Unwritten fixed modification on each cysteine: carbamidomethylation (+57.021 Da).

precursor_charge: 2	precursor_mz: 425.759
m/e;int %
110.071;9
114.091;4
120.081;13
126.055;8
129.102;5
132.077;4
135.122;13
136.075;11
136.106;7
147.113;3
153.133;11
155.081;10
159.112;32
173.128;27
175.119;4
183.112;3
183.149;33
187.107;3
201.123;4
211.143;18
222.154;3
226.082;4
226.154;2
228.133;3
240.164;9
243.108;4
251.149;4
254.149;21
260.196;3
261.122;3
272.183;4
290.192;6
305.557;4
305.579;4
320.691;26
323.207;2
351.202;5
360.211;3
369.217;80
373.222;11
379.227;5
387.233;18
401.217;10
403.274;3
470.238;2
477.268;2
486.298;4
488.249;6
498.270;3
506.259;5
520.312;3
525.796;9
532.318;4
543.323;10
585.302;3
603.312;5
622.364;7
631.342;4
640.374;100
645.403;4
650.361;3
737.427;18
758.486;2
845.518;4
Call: IPPGVFSK[Label:13C(6)] [firm]
Modified residues: a heavy SILAC label on K8 | Chemical formula: C35[13C]6H65N9O10 | Matched intensity: 65% | Cleavages seen: 7 of 7 | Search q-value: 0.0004 | From protein: Prolargin (Prelp, Q9JK53) | Residues: 182-189 | Neutral mass: 849.503 Da
Fragment annotation:
| m/z | ion |
|---|---|
| 120.081 | imm. F |
| 135.122 | y(1)-H2O |
| 136.106 | y(1)-NH3 |
| 153.133 | y(1) |
| 155.081 | int(PG) |
| 183.149 | a(2) |
| 211.143 | b(2) |
| 222.154 | y(2)-H2O |
| 240.164 | y(2) |
| 254.149 | int(PGV) |
| 320.691 | y(6)^2+ |
| 351.202 | int(PPGV) |
| 360.211 | y(7)-H2O^2+ |
| 369.217 | y(7)^2+ |
| 387.233 | y(3) |
| 401.217 | int(PGVF) |
| 486.298 | y(4) |
| 488.249 | int(PGVFS) |
| 498.270 | int(PPGVF) |
| 543.323 | y(5) |
| 585.302 | int(PPGVFS) |
| 622.364 | y(6)-H2O |
| 640.374 | y(6) |
| 737.427 | y(7) |

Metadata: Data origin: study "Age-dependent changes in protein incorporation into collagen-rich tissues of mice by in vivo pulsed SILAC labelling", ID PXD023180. Organism(s): Mus musculus. The peptides come from proteins digested with trypsin. Dissociation method: HCD.